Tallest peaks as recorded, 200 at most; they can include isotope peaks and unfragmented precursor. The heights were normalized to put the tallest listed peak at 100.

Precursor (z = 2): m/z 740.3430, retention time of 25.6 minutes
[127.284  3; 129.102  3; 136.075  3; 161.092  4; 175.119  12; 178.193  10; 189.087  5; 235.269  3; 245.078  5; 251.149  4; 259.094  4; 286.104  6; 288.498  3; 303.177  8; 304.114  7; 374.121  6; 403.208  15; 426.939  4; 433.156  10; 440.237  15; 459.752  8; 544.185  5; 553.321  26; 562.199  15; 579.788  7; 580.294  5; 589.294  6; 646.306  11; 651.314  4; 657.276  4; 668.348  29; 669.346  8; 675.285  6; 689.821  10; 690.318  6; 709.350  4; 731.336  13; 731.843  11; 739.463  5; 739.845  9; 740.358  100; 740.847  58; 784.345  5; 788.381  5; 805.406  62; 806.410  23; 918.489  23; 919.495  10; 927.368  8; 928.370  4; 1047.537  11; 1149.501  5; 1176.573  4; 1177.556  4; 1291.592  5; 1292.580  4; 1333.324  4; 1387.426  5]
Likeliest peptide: TSDEEIHDLHQR
Certainty: high
Alternatives: none in contention
Mods: none
Molecular formula: C60H94N20O24
Theoretical neutral mass: 1478.6750 Da
Precursor mass error: -2.4 ppm
Organism: Homo sapiens
Specificity: one end was not made by the enzyme
Fragment annotation: [(161.092, "a(2)"), (175.119, "y(1)"), (189.087, "b(2)"), (245.078, "internal DE"), (251.149, "internal IH"), (259.094, "internal EE"), (286.104, "b(3)-18"), (303.177, "y(2)"), (304.114, "b(3)"), (374.121, "internal DEE"), (403.208, "y(6)^2"), (433.156, "b(4)"), (440.237, "y(3)"), (459.752, "y(7)^2"), (544.185, "b(5)-18"), (553.321, "y(4)"), (562.199, "b(5)"), (579.788, "y(9)-18^2"), (580.294, "y(9)-18^2 iso1"), (646.306, "y(10)^2"), (651.314, "y(5)-17"), (657.276, "b(6)-18"), (668.348, "y(5)"), (669.346, "y(5) iso1"), (675.285, "b(6)"), (689.821, "y(11)^2"), (690.318, "y(11)^2 iso1"), (731.336, "prec-18^2"), (731.843, "prec-18^2 iso1"), (788.381, "y(6)-17"), (805.406, "y(6)"), (806.410, "y(6) iso1"), (918.489, "y(7)"), (919.495, "y(7) iso1"), (927.368, "b(8)"), (928.370, "b(8) iso1"), (1047.537, "y(8)"), (1176.573, "y(9)"), (1291.592, "y(10)")]

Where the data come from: The sample analysed here came from Homo sapiens. Recorded for this sample: material: retinal pigment epithelium, organelle-enriched fraction; clinical group: no AMD (Minnesota Grading System stage 1). Digest: trypsin. Spectra were acquired on Orbitrap Fusion Lumos.